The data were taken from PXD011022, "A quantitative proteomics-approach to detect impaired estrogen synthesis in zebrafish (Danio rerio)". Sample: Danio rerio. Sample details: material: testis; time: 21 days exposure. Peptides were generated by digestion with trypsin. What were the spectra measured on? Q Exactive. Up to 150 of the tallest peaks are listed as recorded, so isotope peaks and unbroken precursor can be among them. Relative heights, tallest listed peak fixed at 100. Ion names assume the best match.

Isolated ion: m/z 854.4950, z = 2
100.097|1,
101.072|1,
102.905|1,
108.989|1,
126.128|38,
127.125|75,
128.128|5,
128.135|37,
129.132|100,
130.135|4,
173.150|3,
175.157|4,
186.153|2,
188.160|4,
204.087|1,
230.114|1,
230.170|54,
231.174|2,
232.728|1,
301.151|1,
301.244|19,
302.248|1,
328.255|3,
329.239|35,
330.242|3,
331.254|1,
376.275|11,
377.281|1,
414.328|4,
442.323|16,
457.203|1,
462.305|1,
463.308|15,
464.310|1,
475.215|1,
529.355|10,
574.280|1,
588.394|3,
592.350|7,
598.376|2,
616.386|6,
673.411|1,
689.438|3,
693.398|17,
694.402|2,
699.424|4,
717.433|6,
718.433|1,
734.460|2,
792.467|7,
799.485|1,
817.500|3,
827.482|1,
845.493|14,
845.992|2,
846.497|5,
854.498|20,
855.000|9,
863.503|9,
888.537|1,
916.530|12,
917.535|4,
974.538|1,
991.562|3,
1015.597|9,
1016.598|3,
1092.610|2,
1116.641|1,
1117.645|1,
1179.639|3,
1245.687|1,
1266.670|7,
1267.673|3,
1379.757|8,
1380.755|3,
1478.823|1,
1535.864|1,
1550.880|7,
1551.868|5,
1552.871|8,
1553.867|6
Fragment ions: {"376.28": "y1 +K[TMT6plex]", "463.31": "y2 +S", "592.35": "y3 +E", "693.40": "y4 +T", "792.47": "y5 +V", "863.50": "y6 +A", "991.56": "y7 +Q", "1092.61": "y8 +T", "1179.64": "y9 +S", "1266.67": "y10 +S", "1379.76": "y11 +I", "329.24": "b1 +[TMT6plex]-V", "442.32": "b2 +I", "529.36": "b3 +S", "616.39": "b4 +S", "717.43": "b5 +T", "845.49": "b6 +Q", "916.53": "b7 +A", "1015.60": "b8 +V", "1116.64": "b9 +T", "1245.69": "b10 +E", "974.54": "y7-NH3", "598.38": "b4-H2O", "699.42": "b5-H2O", "827.48": "b6-H2O", "301.24": "a1", "414.33": "a2", "588.39": "a4", "689.44": "a5", "817.50": "a6", "888.54": "a7", "854.50": "p++", "230.11": "internal-TQ", "301.15": "internal-TQA", "101.07": "Imm-Q", "230.17": "tag ion", "126.13": "reporter", "127.13": "reporter", "128.13": "reporter", "128.14": "reporter", "129.13": "reporter", "130.14": "reporter", "231.17": "tag ion 13C", "302.25": "a1 13C", "330.24": "b1 13C", "377.28": "y1 13C", "464.31": "y2 13C", "694.40": "y4 13C", "718.43": "b5 13C", "846.50": "b6 13C", "855.00": "p++ 13C", "917.54": "b7 13C", "1016.60": "b8 13C", "1117.65": "b9 13C", "1267.67": "y10 13C", "1380.76": "y11 13C"}
Best hit: [TMT6plex]-VISSTQAVTESK[TMT6plex] 0.99
Mods: a TMT 6/10/11-plex tag on the N-terminus and a TMT 6/10/11-plex tag on K12
Calculated mass: 1706.9820 Da
Cleavages seen: 11 of 11
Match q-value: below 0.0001
Protein: Keratin 91 (krt91, Q6DHB6)
Position in protein: 455-466
Organism: Danio rerio